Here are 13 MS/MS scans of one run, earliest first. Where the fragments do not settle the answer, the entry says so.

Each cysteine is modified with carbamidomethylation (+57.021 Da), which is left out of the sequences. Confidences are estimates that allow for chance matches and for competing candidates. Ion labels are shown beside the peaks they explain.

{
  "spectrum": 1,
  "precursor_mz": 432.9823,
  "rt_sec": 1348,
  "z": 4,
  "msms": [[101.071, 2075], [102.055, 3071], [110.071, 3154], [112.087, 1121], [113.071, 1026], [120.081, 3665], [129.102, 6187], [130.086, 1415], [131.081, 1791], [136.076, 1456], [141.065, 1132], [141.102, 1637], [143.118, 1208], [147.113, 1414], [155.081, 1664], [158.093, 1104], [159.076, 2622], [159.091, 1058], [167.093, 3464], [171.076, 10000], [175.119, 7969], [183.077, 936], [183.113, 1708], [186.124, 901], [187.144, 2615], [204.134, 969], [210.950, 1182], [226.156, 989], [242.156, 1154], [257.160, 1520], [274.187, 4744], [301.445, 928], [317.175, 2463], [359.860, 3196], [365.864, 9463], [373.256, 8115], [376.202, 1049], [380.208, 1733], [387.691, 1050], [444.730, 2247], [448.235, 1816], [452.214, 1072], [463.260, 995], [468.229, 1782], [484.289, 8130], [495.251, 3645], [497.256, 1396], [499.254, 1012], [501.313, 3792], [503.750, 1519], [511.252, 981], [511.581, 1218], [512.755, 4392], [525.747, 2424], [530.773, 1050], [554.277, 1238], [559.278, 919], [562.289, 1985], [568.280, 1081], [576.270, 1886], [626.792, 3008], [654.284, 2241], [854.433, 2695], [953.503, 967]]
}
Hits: unknown

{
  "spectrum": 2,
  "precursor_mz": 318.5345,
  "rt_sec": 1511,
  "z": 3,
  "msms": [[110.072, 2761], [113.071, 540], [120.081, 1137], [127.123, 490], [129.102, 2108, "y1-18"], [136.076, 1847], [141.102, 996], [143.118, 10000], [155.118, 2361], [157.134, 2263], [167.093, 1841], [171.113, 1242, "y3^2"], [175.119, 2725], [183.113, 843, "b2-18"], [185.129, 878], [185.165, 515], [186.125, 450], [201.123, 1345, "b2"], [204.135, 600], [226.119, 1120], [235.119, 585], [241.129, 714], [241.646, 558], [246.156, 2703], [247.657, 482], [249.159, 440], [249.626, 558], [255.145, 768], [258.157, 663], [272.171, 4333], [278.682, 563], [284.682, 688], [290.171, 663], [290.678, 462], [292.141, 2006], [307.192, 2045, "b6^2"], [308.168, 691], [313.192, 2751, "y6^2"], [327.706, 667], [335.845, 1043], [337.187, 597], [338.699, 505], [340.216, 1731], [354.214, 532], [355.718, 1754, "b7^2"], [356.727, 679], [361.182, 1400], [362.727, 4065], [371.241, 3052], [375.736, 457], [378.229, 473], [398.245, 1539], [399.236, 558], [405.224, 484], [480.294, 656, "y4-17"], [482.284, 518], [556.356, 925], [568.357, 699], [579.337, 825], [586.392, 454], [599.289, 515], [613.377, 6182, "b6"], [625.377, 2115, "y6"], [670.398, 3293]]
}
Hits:
1. LSKAGRPPK, low

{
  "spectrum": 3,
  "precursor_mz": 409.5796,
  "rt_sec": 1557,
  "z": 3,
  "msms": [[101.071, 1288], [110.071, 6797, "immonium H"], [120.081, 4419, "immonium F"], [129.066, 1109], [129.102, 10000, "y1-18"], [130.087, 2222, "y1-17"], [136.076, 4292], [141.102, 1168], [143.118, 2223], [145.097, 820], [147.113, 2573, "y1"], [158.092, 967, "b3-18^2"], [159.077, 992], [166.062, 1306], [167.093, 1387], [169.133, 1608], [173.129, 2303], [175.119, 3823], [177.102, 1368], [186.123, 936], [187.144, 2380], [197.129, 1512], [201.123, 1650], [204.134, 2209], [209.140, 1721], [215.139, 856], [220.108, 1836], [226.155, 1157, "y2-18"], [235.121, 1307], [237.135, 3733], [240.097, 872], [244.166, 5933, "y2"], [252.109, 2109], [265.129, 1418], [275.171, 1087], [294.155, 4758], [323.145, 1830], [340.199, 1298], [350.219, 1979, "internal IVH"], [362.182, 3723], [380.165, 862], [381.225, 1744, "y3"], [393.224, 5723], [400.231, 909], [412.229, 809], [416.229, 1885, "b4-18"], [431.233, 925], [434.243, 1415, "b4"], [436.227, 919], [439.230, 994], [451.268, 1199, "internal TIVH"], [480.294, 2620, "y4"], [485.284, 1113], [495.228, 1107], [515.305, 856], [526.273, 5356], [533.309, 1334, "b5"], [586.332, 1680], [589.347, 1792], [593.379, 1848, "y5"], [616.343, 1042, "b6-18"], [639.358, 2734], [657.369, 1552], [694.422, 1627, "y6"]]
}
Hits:
1. KFGTVTIVHPK, high
Explained intensity: 37%

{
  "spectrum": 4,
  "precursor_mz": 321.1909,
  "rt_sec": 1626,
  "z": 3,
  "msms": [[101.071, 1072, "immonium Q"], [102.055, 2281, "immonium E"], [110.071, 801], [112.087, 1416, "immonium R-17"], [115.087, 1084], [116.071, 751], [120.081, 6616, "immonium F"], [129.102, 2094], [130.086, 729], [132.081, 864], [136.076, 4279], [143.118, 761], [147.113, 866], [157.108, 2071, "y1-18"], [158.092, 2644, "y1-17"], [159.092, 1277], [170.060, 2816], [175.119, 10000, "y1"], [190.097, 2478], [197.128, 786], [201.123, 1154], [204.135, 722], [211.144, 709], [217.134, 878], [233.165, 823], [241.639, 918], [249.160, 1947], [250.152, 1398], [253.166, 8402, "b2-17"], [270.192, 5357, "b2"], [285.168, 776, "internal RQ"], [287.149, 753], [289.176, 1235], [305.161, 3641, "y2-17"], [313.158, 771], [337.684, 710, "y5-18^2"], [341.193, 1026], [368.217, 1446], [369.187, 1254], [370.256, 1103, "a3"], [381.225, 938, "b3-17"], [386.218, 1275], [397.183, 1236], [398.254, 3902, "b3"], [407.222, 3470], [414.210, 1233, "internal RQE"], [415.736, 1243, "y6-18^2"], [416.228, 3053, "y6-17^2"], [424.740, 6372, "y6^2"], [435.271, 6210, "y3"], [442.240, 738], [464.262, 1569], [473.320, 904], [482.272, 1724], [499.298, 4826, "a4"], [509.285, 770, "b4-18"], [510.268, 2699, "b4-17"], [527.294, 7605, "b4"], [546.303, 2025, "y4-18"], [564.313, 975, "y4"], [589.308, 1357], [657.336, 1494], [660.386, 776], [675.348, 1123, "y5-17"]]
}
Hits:
1. LRQELFR, fairly high
Explained intensity: 64%

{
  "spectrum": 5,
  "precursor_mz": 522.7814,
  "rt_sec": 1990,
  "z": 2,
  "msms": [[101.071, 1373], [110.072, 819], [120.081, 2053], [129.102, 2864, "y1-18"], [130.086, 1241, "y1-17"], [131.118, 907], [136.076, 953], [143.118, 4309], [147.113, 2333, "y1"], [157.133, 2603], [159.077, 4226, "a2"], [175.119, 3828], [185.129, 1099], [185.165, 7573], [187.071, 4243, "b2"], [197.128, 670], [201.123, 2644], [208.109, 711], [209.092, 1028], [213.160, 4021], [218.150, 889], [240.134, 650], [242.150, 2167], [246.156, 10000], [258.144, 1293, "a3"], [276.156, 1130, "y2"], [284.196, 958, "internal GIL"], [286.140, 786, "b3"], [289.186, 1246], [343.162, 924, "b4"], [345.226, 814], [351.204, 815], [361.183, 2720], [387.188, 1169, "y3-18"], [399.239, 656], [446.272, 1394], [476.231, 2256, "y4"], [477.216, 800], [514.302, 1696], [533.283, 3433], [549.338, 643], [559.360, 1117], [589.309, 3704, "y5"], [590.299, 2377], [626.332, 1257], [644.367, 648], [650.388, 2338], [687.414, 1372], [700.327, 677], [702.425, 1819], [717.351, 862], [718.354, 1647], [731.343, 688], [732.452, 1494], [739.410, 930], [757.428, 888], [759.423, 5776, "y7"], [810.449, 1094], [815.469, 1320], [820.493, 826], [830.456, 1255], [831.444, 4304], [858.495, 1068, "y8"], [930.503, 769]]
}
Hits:
1. DAVGILAEEK, fairly high
Explained intensity: 27%
Further peaks fit a co-eluting peptide: QPGITFIAAK [z=2] - 218.150 = y2 | 289.186 = y3 | 549.338 = y5 | 650.388 = y6 | 757.428 = b7 | 820.493 = y8

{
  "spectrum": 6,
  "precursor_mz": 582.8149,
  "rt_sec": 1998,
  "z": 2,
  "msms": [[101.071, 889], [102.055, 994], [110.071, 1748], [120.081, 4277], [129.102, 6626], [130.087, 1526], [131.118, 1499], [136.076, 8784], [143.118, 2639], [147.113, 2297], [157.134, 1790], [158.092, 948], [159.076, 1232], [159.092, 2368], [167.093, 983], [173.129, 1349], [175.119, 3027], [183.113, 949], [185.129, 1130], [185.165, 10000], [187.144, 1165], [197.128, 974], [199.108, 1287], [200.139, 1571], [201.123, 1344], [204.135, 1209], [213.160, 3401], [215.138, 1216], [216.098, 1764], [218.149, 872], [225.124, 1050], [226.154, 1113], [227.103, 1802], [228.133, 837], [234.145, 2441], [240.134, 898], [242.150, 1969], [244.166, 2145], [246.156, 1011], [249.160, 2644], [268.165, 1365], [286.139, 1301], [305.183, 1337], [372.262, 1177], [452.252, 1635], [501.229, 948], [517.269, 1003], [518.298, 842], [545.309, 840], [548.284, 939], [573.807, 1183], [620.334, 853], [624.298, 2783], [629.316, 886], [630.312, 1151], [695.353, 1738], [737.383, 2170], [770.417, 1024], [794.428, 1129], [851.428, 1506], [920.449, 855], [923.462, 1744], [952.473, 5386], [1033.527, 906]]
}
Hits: unassigned

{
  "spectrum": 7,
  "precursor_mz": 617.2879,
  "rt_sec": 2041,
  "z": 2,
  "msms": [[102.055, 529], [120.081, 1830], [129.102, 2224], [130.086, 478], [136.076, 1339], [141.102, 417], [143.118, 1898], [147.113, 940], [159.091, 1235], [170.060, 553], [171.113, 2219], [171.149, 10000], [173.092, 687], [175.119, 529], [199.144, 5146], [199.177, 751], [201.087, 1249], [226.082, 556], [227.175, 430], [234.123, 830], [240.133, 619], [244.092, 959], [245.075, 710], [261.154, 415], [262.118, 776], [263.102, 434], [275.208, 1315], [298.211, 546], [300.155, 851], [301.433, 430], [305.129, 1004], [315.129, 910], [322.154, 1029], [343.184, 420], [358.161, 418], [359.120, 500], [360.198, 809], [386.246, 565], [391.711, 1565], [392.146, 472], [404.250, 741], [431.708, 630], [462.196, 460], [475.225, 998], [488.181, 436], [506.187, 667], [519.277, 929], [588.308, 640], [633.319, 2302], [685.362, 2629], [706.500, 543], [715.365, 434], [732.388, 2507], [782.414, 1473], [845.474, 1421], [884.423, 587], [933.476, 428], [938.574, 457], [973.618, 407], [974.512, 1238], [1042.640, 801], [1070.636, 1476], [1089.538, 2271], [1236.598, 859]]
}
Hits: none found

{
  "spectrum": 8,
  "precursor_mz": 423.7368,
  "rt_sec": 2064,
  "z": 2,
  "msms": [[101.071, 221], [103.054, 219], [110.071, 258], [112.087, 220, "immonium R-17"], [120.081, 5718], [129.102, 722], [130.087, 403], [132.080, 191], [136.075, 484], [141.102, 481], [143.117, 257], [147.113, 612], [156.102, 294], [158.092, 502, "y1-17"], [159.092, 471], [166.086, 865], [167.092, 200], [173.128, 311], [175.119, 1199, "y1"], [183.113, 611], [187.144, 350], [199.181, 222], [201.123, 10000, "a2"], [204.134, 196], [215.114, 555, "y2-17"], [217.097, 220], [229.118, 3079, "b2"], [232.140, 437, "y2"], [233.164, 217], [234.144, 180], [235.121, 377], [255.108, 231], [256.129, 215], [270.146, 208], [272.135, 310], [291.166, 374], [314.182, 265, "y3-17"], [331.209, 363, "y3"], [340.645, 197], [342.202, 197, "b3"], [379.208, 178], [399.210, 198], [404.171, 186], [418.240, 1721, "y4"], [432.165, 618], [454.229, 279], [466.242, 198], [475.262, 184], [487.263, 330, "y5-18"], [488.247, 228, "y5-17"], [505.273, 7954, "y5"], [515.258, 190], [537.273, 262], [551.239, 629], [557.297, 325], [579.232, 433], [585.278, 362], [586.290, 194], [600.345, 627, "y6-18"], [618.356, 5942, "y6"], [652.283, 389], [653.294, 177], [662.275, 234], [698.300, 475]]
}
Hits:
1. DLLSSVGR, fairly high
Explained intensity: 61%

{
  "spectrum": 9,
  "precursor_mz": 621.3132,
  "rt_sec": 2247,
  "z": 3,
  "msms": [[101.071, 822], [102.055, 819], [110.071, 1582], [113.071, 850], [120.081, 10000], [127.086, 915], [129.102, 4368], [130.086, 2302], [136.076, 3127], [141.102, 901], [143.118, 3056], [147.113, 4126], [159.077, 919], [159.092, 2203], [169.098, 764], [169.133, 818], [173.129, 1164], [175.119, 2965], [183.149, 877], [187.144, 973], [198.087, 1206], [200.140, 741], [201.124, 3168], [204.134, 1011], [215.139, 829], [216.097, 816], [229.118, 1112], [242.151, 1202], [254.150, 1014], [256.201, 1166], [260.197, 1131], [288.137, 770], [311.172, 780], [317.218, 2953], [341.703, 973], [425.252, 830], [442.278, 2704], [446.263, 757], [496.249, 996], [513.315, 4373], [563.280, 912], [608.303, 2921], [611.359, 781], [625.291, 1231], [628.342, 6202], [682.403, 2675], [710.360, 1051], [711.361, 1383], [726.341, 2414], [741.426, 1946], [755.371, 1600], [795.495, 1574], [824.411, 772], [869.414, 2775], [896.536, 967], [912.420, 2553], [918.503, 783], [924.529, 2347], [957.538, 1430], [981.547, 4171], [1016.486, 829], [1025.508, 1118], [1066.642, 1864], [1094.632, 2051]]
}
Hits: none found

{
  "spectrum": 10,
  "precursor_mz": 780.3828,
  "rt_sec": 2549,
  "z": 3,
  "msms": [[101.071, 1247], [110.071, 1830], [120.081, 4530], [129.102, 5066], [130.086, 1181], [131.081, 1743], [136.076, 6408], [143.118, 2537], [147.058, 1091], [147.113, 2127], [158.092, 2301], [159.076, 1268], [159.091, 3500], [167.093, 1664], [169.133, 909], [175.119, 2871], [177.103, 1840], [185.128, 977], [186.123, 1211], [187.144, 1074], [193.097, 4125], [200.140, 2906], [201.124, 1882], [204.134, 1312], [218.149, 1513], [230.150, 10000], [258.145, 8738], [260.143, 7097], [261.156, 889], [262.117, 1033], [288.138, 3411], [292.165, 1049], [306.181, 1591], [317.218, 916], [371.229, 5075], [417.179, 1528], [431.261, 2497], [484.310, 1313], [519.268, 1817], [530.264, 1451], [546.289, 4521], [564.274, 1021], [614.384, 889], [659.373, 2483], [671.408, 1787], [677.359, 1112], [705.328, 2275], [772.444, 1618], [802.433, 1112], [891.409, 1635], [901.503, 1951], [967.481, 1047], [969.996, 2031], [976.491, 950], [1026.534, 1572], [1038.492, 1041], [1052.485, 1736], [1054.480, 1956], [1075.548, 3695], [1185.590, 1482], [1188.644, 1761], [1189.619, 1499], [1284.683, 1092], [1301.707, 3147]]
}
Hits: no peptide assigned

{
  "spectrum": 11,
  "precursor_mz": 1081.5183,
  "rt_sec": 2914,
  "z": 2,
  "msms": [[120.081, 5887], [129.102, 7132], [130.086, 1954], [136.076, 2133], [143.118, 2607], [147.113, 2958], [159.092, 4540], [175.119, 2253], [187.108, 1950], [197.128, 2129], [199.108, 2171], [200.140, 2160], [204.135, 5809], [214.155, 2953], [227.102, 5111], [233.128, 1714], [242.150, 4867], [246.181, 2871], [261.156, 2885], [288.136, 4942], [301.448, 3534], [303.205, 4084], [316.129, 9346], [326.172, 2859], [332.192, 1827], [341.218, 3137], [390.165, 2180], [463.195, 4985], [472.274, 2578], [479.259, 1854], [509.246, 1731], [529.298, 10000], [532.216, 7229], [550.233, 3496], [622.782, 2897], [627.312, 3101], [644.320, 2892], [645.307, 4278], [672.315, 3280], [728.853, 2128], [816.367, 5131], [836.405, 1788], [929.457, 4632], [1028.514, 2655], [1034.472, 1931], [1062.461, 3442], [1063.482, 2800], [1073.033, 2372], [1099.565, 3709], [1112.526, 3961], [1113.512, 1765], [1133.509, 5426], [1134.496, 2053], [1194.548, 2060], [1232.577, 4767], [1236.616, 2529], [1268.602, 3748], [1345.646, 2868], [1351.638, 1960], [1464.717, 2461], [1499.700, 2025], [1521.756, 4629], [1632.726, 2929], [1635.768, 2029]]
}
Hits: unknown

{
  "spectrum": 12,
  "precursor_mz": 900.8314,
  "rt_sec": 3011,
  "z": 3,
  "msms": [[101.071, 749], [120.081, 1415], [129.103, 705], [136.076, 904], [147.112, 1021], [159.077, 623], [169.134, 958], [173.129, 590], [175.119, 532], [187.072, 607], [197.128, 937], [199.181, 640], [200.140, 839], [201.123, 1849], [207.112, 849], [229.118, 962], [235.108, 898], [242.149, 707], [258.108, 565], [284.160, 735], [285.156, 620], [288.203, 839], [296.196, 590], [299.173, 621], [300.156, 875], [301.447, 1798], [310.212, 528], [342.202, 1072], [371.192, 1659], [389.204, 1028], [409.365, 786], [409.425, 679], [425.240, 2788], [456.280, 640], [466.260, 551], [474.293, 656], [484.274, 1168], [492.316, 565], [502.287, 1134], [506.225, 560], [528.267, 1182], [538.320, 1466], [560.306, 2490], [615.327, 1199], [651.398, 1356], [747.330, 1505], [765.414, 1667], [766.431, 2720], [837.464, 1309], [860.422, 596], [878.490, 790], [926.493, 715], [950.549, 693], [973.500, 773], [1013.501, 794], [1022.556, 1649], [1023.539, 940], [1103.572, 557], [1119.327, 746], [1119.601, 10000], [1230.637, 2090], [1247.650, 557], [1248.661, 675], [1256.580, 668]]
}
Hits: unassigned

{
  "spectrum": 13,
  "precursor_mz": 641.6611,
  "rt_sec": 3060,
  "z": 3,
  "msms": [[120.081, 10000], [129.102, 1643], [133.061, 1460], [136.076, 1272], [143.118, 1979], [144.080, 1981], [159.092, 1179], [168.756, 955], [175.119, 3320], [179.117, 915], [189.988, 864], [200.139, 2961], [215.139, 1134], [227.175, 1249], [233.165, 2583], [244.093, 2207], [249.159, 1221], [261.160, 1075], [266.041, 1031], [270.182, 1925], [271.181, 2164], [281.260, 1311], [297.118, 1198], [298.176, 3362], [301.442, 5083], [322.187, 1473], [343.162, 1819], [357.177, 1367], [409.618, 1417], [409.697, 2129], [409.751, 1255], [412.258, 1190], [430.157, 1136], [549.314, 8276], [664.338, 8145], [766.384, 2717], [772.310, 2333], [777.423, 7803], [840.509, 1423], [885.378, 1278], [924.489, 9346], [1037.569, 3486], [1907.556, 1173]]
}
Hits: unknown

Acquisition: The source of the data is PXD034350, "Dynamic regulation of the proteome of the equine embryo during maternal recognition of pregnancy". Organism of origin: Equus caballus. Sample details: material: embryo (conceptus). The proteins were cleaved with trypsin. Peptides were fragmented with HCD and the spectra were recorded on Q Exactive HF.